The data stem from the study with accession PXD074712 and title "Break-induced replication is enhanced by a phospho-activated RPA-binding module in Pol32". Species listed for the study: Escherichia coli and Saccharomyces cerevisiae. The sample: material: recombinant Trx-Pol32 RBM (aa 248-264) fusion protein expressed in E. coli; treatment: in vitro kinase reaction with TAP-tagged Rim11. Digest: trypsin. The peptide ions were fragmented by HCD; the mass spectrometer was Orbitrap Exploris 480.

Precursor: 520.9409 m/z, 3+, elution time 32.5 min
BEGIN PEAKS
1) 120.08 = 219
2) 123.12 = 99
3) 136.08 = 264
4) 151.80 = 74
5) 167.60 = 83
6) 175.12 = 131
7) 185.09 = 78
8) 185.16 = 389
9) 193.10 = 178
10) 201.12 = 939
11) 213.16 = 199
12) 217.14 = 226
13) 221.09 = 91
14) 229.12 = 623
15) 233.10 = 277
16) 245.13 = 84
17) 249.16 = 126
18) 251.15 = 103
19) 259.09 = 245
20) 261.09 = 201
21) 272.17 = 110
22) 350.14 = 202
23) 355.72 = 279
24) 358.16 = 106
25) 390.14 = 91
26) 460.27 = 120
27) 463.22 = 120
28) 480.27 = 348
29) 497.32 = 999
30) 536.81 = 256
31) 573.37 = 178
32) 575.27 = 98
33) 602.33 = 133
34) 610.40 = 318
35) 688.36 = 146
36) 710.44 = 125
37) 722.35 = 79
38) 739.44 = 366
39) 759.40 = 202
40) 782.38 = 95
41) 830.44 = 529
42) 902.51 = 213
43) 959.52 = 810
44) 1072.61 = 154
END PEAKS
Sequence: VEEMIGYEIPKPR
Certainty: very strong, 99%
Calculated mass: 1559.8018 Da
Precursor error: -0.6 ppm
Explained intensity: 68%
What each peak is:
imm. Y: 136.08
y(1): 175.12
int GY-CO: 193.10
a(2): 201.12
int GY: 221.09
b(2): 229.12
int EM-CO: 233.10
y(4) 2+: 249.16
int EE: 259.09
int EM: 261.09
y(2): 272.17
int GYE: 350.14
b(3): 358.16
int EEM: 390.14
int IGYE: 463.22
y(8) 2+: 480.27
y(4): 497.32
y(9) 2+: 536.81
y(10) 2+: 602.33
y(5): 610.40
y(6): 739.44
y(7): 902.51
y(8): 959.52
y(9): 1072.61